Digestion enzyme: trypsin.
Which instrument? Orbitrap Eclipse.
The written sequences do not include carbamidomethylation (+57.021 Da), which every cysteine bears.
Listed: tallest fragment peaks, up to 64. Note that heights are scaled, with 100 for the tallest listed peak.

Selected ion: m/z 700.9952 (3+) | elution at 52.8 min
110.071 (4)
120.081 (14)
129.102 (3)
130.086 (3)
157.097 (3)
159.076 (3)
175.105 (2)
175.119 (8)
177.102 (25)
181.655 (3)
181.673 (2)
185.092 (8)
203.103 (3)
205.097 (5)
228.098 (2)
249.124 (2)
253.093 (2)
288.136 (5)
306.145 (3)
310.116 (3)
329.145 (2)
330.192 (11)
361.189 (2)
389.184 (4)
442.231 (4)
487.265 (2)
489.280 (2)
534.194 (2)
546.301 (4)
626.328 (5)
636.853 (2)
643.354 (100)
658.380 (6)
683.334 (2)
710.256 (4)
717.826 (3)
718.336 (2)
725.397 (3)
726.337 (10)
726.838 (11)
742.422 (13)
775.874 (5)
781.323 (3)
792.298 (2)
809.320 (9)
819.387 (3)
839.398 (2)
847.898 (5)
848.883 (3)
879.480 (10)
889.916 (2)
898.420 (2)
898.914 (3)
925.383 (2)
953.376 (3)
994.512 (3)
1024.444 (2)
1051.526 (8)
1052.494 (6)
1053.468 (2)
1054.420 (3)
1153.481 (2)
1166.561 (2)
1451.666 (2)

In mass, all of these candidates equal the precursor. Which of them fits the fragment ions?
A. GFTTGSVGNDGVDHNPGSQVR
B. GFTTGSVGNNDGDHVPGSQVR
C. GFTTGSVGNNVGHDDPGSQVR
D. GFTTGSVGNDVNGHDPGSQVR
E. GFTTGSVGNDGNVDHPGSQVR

The answer is B. b and y ions matched: 12 for A, 17 for B, 13 for C, 12 for D and 13 for E.

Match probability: 0.99
Explained peaks: {"175.119": "y1", "489.280": "y4", "546.301": "y5", "643.354": "y6", "742.422": "y7", "879.480": "y8", "994.512": "y9", "1051.526": "y10", "1166.561": "y11", "1451.666": "y14", "726.337": "y14++", "775.874": "y15++", "819.387": "y16++", "847.898": "y17++", "898.420": "y18++", "205.097": "b2", "306.145": "b3", "626.328": "y6-NH3", "725.397": "y7-NH3", "717.826": "y14-NH3++", "889.916": "y18-NH3++", "288.136": "b3-H2O", "389.184": "b4-H2O", "177.102": "a2", "129.102": "VG-CO internal", "157.097": "VG internal", "159.076": "TG internal", "185.092": "TT-H2O internal", "203.103": "TT internal", "249.124": "FT internal", "253.093": "DH internal", "310.116": "GDH internal", "110.071": "H immonium", "120.081": "F immonium", "726.838": "y14++ 13C", "898.914": "y18++ 13C"}